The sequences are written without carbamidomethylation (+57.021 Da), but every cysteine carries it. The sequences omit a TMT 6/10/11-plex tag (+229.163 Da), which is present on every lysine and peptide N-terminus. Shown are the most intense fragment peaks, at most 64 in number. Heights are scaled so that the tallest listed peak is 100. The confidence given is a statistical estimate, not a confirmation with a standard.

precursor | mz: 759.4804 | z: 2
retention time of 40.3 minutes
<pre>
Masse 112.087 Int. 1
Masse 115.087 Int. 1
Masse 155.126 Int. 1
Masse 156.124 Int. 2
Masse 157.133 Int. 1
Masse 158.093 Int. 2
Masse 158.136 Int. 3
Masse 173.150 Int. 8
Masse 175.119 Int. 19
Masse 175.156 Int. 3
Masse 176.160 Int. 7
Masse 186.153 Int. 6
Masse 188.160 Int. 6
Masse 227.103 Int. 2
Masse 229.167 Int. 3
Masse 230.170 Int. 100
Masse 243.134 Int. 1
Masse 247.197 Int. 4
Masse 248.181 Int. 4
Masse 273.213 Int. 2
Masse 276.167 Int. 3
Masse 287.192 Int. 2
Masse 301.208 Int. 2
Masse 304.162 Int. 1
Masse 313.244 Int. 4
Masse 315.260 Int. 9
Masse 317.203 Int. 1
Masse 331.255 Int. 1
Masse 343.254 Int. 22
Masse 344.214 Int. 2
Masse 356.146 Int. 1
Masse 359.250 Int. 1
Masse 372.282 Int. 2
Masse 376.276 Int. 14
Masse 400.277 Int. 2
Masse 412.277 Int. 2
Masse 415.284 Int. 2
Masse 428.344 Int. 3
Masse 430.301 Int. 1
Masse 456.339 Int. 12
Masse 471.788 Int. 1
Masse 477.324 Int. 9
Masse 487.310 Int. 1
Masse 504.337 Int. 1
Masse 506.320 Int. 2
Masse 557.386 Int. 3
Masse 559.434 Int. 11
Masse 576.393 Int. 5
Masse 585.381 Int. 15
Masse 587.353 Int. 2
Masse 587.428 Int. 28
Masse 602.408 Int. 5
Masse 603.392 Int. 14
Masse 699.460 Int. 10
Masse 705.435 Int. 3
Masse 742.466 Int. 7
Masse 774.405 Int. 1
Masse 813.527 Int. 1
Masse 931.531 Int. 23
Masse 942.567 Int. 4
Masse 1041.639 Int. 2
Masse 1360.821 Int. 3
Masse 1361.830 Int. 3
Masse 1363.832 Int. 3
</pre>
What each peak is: y1 376.276, y2 477.324, y3 576.393, y4 705.435, y6 931.531, b1 587.428, b3 813.527, b4 942.567, b4++ 471.788, b5 1041.639, y1-NH3 359.250, y4-H2O++ 344.214, a1 559.434, PEE internal 356.146, tag ion 230.170
Likeliest peptide: KPEEVTK [0.95]
Modifications: only the fixed ones
Calculated monoisotopic mass: 1516.9433 Da
Backbone bonds with an ion: 5 of 6
Stretches of unproven order: P2-E3

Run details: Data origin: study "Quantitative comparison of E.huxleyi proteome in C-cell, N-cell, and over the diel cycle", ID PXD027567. Species sampled: Emiliania huxleyi. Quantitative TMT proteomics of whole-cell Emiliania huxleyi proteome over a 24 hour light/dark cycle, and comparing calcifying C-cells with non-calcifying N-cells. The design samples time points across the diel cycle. Digest: trypsin. Peptides were fragmented with HCD and the spectra were recorded on Q Exactive HF.